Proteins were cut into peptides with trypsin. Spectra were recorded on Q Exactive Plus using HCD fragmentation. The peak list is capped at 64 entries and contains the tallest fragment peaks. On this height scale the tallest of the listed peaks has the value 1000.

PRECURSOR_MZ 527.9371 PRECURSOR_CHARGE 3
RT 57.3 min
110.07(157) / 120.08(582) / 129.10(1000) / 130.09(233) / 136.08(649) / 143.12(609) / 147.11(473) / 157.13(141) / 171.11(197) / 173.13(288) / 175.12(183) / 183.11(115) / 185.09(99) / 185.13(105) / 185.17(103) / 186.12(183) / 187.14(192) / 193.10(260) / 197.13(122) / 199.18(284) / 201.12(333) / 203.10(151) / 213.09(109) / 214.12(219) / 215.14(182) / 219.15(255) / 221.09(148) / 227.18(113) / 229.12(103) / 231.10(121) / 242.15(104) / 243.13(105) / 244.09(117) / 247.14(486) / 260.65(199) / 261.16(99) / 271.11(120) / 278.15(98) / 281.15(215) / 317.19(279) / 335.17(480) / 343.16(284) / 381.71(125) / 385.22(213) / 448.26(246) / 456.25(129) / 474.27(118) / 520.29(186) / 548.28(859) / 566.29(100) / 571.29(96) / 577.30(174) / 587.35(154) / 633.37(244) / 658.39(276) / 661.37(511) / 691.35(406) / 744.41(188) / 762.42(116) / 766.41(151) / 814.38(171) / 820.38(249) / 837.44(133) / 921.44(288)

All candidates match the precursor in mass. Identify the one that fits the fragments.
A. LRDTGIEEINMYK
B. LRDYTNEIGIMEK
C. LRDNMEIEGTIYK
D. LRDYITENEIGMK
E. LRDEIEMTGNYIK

Candidate D.

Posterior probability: 99%
Explained peaks:
y1	147.11
y2	278.15
y3	335.17
y4	448.26
y5	577.30
y6	691.35
y7	820.38
y8	921.44
b3	385.22
b4	548.28
b5	661.37
b6	762.42
b6^2+	381.71
y1-H2O	129.10
y1-NH3	130.09
b6-H2O	744.41
a4	520.29
a5	633.37
imm(Y)	136.08